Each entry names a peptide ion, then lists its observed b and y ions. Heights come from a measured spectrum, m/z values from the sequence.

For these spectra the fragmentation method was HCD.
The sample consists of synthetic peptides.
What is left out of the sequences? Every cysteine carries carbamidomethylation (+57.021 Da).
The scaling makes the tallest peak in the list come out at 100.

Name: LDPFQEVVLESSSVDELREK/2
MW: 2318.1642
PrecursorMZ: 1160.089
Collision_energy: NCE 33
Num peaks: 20
147.113 9 y1
229.118 12 b2
326.171 8 b3
545.341 24 y4
601.298 63 b5
674.383 41 y5
730.341 31 b6
789.410 14 y6
829.409 30 b7
928.477 10 b8
975.511 15 y8
1046.034 21 y18 2+
1062.543 32 y9
1149.575 70 y10
1278.617 67 y11
1391.701 100 y12
1490.770 99 y13
1589.838 31 y14
1718.881 25 y15
1846.939 11 y16

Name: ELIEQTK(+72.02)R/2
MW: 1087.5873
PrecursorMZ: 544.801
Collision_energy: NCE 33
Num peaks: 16
175.119 22 y1
243.134 42 b2
302.674 1 y4 2+
356.218 2 b3
367.196 1 y5 2+
375.235 8 y2
423.738 2 y6 2+
476.283 28 y3
480.280 1 y7 2+
485.261 2 b4
604.341 49 y4
613.319 4 b5
714.367 1 b6
733.384 100 y5
846.468 54 y6
959.552 2 y7

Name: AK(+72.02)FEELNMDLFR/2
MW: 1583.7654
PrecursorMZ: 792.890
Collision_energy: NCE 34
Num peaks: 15
175.119 13 y1
272.160 60 b2
322.187 6 y2
419.229 13 b3
435.271 26 y3
548.271 2 b4
550.298 8 y4
677.314 1 b5
681.339 9 y5
790.398 1 b6
795.382 26 y6
908.466 29 y7
1037.508 31 y8
1166.551 44 y9
1313.620 100 y10